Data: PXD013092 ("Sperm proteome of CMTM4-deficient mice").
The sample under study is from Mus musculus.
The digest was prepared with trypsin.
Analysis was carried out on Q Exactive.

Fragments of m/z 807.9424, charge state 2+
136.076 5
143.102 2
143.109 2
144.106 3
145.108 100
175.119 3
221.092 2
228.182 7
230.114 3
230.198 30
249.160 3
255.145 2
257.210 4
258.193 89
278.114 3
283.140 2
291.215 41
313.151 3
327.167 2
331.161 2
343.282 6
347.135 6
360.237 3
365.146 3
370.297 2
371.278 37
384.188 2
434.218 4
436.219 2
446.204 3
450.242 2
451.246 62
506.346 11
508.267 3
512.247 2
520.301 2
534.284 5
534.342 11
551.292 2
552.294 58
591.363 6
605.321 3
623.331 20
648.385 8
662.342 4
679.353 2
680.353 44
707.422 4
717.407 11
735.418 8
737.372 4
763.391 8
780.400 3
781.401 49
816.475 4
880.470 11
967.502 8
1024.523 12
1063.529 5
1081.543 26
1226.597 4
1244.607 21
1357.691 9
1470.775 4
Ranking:
- (itraq4)-IIYGGSVTGATC(cam)K(itraq4), near certain
PTMs: an iTRAQ 4-plex tag on the N-terminus, carbamidomethylation on C12 and an iTRAQ 4-plex tag on K13
Theoretical neutral mass: 1613.8691 Da
Matched intensity: 91%
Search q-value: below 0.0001
Source protein: Triosephosphate isomerase (Tpi1, P17751)
Position in protein: 207-219
Precursor neutral mass: 1613.870 Da
Order taken from the database: none
Fragment assignments:
291.215,y1
451.246,y2
552.294,y3
623.331,y4
680.353,y5
781.401,y6
880.470,y7
967.502,y8
1024.523,y9
1081.543,y10
1244.607,y11
1357.691,y12
679.353,y12^2+
258.193,b1
371.278,b2
534.342,b3
591.363,b4
648.385,b5
735.418,b6
434.218,y2-17
534.284,y3-18
605.321,y4-18
662.342,y5-18
763.391,y6-18
1063.529,y10-18
1226.597,y11-18
717.407,b6-18
816.475,b7-18
230.198,a1
343.282,a2
506.346,a3
707.422,a6
221.092,YG internal
230.114,TGA internal
278.114,YGG internal
331.161,TGAT internal
365.146,YGGS internal
136.076,imm Y
145.108,whole tag